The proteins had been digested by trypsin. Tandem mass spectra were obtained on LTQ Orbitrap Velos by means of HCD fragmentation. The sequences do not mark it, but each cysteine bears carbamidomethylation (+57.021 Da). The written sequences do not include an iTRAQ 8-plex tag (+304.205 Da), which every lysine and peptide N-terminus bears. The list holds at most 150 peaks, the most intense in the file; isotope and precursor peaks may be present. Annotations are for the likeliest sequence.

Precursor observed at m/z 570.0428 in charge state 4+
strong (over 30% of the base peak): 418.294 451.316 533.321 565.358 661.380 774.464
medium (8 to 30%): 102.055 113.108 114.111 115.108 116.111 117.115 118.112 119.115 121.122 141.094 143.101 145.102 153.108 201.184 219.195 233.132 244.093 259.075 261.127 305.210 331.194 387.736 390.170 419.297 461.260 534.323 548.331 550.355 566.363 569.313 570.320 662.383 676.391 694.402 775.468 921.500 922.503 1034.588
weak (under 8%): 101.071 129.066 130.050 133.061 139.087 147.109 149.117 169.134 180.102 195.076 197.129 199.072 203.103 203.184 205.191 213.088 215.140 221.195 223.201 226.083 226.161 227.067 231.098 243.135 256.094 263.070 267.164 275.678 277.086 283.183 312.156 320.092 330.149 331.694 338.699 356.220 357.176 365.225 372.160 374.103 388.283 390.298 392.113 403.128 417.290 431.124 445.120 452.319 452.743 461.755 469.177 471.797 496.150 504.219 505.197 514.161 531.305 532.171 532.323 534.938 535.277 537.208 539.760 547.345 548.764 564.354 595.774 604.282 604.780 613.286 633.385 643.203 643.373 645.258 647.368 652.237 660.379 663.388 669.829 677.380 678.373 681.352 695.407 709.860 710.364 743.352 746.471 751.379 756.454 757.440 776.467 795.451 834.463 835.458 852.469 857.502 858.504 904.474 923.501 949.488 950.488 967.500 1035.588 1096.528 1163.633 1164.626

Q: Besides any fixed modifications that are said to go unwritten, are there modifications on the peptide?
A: The answer is yes: oxidation on M5 and oxidation on M8.

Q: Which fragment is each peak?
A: 451.316 = y1 +K; 226.161 = y1^2+; 565.358 = y2 +N; 283.183 = y2^2+; 694.402 = y3 +E; 795.451 = y4 +T; 852.469 = y5 +G; 967.500 = y6 +D; 418.294 = b1 +I; 533.321 = b2 +D; 661.380 = b3 +Q; 774.464 = b4 +L; 921.500 = b5 +M[+15.9949]; 1034.588 = b6 +I; 1163.633 = b7 +E; 547.345 = y2-18; 548.331 = y2-17; 676.391 = y3-18; 677.380 = y3-17; 338.699 = y3-18^2+; 834.463 = y5-18; 949.488 = y6-18; 1096.528 = y7-18; 548.764 = y7-18^2+; 613.286 = y8-18^2+; 669.829 = y9-18^2+; 743.352 = y10-18^2+; 643.373 = b3-18; 756.454 = b4-18; 757.440 = b4-17; 857.502 = b5-64; 904.474 = b5-17; 390.298 = a1; 633.385 = a3; 746.471 = a4; 203.103 = internal-TE-28; 213.088 = internal-TE-18; 215.140 = internal-IE-28; 231.098 = internal-TE; 233.132 = internal-LM[+15.9949]-28; 243.135 = internal-IE; 244.093 = internal-DQ; 259.075 = internal-EM[+15.9949]-18; 261.127 = internal-LM[+15.9949]; 263.070 = internal-M[+15.9949]D; 277.086 = internal-EM[+15.9949]; 320.092 = internal-M[+15.9949]DG; 357.176 = internal-DQL; 372.160 = internal-M[+15.9949]IE-18; 374.103 = internal-EM[+15.9949]D-18; 390.170 = internal-M[+15.9949]IE; 392.113 = internal-EM[+15.9949]D; 504.219 = internal-DQLM[+15.9949]; 505.197 = internal-IEM[+15.9949]D; 537.208 = internal-M[+15.9949]IEM[+15.9949]; 101.071 = Imm-Q; 102.055 = Imm-E; 305.210 = whole tag; 113.108 = tag reporter; 114.111 = tag reporter; 115.108 = tag reporter; 116.111 = tag reporter; 117.115 = tag reporter; 118.112 = tag reporter; 119.115 = tag reporter; 121.122 = tag reporter; 419.297 = b1 M+1; 452.319 = y1 M+1; 534.323 = b2 M+1; 566.363 = y2 M+1; 662.383 = b3 M+1; 663.388 = b3 M+2; 678.373 = y3-17 M+1; 695.407 = y3 M+1; 775.468 = b4 M+1; 776.467 = b4 M+2; 835.458 = y5-18 M+1; 858.504 = b5-64 M+1; 922.503 = b5 M+1; 923.501 = b5 M+2; 950.488 = y6-18 M+1; 1035.588 = b6 M+1; 1164.626 = b7 M+1

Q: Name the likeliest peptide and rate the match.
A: IDQLM[+15.9949]IEM[+15.9949]DGTENK
Match probability: 99%